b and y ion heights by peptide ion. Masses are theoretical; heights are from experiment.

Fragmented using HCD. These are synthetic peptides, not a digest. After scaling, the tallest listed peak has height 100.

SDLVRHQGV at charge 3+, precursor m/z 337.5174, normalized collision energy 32
	596.326  100 y5+
	695.395  97 y6+
	118.086  59 y1+
	175.108  38 y2+
	203.066  31 b2+
	404.743  30 y7++
	348.201  26 y6++
	440.225  19 y4+
	571.320  16 b5+
	303.166  9 y3+
	462.257  8 y8++
	298.667  7 y5++
	708.379  6 b6+

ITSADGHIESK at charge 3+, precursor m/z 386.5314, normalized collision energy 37
	234.145  100 y2+
	147.113  94 y1+
	670.352  32 y6+
	476.271  31 y4+
	363.187  27 y3+
	215.139  26 b2+
	785.379  23 y7+
	613.330  16 y5+
	428.712  7 y8++
	335.680  6 y6++
	393.193  5 y7++
	307.169  5 y5++

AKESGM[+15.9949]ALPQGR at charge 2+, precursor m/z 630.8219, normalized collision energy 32
	457.252  100 y4+
	1061.504  47 y10+
	932.462  41 y9+
	200.139  39 b2+
	641.373  26 y6+
	595.303  24 y11++
	329.182  22 b3+
	570.336  20 y5+
	845.430  17 y8+
	804.392  17 b8+
	232.140  8 y2+
	788.408  7 y7+
	416.214  6 b4+
	620.271  5 b6+
	175.119  4 y1+
	691.308  3 b7+
	360.199  3 y3+
	1029.503  2 b10+
	473.235  2 b5+

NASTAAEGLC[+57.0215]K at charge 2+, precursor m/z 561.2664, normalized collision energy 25
	936.445  100 y9+
	186.087  57 b2+
	849.413  49 y8+
	748.366  37 y7+
	677.329  35 y6+
	477.249  15 y4+
	606.292  14 y5+
	273.119  8 b3+
	307.143  7 y2+
	1007.483  4 y10+
	445.204  4 b5+
	147.113  4 y1+
	468.726  3 y9++
	504.245  2 y10++
	374.167  2 b4+
	425.210  2 y8++
	516.241  2 b6+
	420.228  1 y3+
	975.420  1 b10+
	645.284  1 b7+
	815.389  1 b9+
	702.305  1 b8+
	374.687  1 y7++

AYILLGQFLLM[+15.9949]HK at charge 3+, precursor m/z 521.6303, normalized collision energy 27
	664.892  100 y11++
	608.350  90 y10++
	551.807  70 y9++
	235.108  60 b2+
	495.266  39 y8++
	989.524  19 y8+
	348.192  18 b3+
	804.444  14 y6+
	544.291  13 y4+
	657.375  12 y5+
	1102.608  10 y9+
	431.207  8 y3+
	746.423  7 y12++
	284.172  7 y2+
	461.276  5 b4+
	147.113  4 y1+
	466.755  3 y7++
	932.502  3 y7+
	402.725  2 y6++
	574.360  1 b5+
	1215.692  1 y10+
	759.440  1 b7+
	631.381  1 b6+
	329.191  1 y5++
	272.649  1 y4++

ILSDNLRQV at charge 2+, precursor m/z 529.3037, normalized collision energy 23
	831.432  100 y7+
	227.175  32 b2+
	944.516  13 y8+
	744.400  6 y6+
	472.762  6 y8++
	629.373  5 y5+
	402.246  5 y3+
	470.764  3 b8++
	416.220  3 y7++
	812.462  3 b7+
	314.207  3 b3+
	118.086  2 y1+
	515.330  2 y4+
	246.145  1 y2+
	429.234  1 b4+
	543.277  1 b5+
	656.361  1 b6+
	406.735  1 b7++

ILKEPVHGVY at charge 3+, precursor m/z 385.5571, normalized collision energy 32
	182.081  100 y1+
	437.761  29 b8++
	475.230  28 y4+
	227.175  25 b2+
	409.250  20 b7++
	680.434  17 b6+
	484.313  16 b4+
	671.351  16 y6+
	800.394  8 y7+
	574.298  8 y5+
	464.748  6 y8++
	287.653  6 y5++
	581.366  4 b5+
	355.270  3 b3+
	928.489  3 y8+
	281.150  3 y2+
	874.515  2 b8+
	242.660  1 b4++
	336.179  1 y6++

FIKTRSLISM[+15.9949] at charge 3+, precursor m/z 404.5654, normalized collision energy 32
	166.053  100 y1+
	253.085  53 y2+
	846.520  36 b7+
	261.160  22 b2+
	423.763  21 b7++
	733.436  12 b6+
	367.221  9 b6++
	480.305  7 b8++
	323.705  5 b5++
	476.268  4 y8++
	646.404  4 b5+
	366.169  4 y3+

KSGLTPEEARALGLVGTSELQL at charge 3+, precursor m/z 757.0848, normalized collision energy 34
	712.399  100 b14++
	949.005  87 b19++
	761.933  68 b15++
	790.444  45 b16++
	260.160  39 y2+
	884.484  37 b18++
	487.287  31 b5+
	132.102  30 y1+
	840.968  29 b17++
	713.383  23 b7+
	655.857  22 b13++
	216.134  16 b2+
	627.346  15 b12++
	1005.547  14 b20++
	386.240  11 b4+